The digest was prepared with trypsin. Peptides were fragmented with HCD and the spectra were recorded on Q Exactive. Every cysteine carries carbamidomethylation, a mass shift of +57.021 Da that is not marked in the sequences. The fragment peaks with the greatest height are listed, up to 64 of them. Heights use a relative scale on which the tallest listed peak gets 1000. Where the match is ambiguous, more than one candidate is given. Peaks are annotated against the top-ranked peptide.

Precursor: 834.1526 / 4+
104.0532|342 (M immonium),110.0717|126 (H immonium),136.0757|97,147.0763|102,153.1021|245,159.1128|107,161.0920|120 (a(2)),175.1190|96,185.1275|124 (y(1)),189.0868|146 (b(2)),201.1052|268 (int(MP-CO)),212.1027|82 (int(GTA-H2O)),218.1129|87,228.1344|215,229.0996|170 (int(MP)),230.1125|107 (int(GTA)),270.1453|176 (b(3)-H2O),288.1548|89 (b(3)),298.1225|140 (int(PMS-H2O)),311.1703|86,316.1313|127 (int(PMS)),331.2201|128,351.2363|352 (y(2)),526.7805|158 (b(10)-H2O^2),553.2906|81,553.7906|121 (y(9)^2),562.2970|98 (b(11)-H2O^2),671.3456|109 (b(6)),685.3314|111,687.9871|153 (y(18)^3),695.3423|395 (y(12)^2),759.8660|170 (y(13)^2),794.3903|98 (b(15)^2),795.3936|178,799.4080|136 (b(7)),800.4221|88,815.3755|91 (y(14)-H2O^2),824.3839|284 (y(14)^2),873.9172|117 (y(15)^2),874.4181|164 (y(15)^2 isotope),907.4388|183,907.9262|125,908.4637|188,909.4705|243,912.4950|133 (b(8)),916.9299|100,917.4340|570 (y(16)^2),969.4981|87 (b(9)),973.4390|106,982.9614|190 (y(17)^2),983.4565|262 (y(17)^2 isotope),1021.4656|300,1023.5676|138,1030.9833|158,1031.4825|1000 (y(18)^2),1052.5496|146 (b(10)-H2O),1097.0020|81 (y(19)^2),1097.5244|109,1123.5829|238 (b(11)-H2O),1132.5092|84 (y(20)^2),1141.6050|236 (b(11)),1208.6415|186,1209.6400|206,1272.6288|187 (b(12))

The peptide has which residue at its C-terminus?
R (arginine).

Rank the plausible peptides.
TSVVFHQLGTAMPMSVEEGPECQGPVVDR(+10.01)R(+10.01) (0.99)

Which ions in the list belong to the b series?
b2, b3, b6, b7, b8, b9, b11, b12 and b15.

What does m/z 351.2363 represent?
m/z 351.2363 is y(2): the last 2 residues (RR), charge 1+.

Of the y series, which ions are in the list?
y1, y2, y9, y12, y13, y14, y15, y16, y17, y18, y19 and y20.